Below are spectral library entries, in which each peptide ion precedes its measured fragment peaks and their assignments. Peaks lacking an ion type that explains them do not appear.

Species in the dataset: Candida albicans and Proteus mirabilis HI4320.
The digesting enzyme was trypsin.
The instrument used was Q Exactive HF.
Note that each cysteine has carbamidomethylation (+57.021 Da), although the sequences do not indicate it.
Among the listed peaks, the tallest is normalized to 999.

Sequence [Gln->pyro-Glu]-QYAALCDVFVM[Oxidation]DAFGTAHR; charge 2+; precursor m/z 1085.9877
  mz=120.081 int=186 = imm(F)
  mz=133.043 int=52 = imm(C(cam))
  mz=136.076 int=109 = imm(Y)
  mz=157.133 int=42 = int(AL-CO)
  mz=158.092 int=35 = y1-NH3+
  mz=175.119 int=259 = y1+
  mz=185.128 int=29 = int(AL)
  mz=247.107 int=29 = a2+
  mz=274.123 int=66 = int(LC)
  mz=275.102 int=55 = b2+
  mz=276.065 int=215 = int(CD)
  mz=295.150 int=49 = y2-NH3+
  mz=312.178 int=80 = y2+
  mz=318.145 int=182 = a3+
  mz=346.139 int=962 = b3+
  mz=375.133 int=167 = int(CDV)
  mz=383.215 int=93 = y3+
  mz=389.147 int=172 = int(LCD)
  mz=417.177 int=999 = b4+
  mz=460.188 int=83 = int(ALCD)
  mz=484.264 int=60 = y4+
  mz=502.265 int=66 = a5+
  mz=522.200 int=37 = int(CDVF)
  mz=530.261 int=369 = b5+
  mz=541.282 int=177 = y5+
  mz=688.350 int=124 = y6+
  mz=690.286 int=30 = b6+
  mz=759.390 int=353 = y7+
  mz=805.322 int=68 = b7+
  mz=874.413 int=108 = y8+
  mz=957.454 int=178 = y9-CH4SO+
  mz=1021.447 int=105 = y9+
  mz=1056.521 int=156 = y10-CH4SO+
  mz=1120.512 int=70 = y10+
  mz=1203.587 int=228 = y11-CH4SO+
  mz=1267.580 int=80 = y11+
Probability: 99%